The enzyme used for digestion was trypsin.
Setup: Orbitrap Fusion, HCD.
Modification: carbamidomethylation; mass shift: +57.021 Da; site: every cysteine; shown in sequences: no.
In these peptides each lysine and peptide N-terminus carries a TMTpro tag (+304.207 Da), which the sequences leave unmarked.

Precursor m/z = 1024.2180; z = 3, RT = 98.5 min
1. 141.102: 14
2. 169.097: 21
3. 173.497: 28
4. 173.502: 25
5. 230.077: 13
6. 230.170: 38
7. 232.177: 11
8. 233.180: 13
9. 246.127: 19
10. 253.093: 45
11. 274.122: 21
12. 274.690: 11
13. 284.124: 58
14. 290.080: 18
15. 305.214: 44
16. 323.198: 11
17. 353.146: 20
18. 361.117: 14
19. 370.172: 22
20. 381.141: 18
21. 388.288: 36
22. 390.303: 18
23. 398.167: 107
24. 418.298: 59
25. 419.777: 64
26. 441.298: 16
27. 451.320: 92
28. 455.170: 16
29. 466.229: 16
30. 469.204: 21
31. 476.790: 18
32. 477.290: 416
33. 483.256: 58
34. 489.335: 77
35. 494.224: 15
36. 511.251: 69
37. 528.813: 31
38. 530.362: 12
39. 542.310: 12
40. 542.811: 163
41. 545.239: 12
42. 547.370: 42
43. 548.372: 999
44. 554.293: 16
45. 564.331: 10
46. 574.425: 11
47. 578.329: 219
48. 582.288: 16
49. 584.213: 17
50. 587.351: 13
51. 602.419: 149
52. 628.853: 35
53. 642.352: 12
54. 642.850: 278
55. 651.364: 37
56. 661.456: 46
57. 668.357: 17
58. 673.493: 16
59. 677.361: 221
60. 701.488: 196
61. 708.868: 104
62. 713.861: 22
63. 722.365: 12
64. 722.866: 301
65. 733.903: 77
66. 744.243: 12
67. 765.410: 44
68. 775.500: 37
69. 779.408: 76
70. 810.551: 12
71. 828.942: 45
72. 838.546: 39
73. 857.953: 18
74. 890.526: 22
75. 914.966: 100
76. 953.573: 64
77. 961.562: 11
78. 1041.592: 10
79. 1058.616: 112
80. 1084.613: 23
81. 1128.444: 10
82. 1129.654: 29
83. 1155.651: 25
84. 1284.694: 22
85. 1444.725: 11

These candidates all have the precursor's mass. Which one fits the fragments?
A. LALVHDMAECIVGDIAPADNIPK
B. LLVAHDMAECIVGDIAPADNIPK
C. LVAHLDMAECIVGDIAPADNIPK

A, that is, LALVHDMAECIVGDIAPADNIPK. How many b and y ions does each candidate match? 28 for A, 26 for B and 25 for C.

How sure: secure, 99%
Annotation: AP-CO internal (141.102); AP internal (169.097); DN internal (230.077); CI-CO internal (246.127); HD internal (253.093); CI internal (274.122); y2++ (274.690); PAD internal (284.124); EC internal (290.080); tag ion (305.214); AEC internal (361.117); a1 (390.303); PADN internal (398.167); b1 (418.298); b5++ (419.777); y1 (451.320); HDMA internal (455.170); b6++ (477.290); b2 (489.335); PADNI internal (511.251); y2-H2O (530.362); b7++ (542.811); y2 (548.372); a3 (574.425); b8++ (578.329); b3 (602.419); b9++ (642.850); y3 (661.456); a4 (673.493); b4 (701.488); b10-H2O++ (713.861); b10++ (722.866); y4 (775.500); b11++ (779.408); a5 (810.551); b12++ (828.942); b5 (838.546); y5 (890.526); b14++ (914.966); b6 (953.573); y6 (961.562); y7-NH3 (1041.592); y7 (1058.616); b7 (1084.613); y8 (1129.654); b8 (1155.651); b9 (1284.694); b10 (1444.725)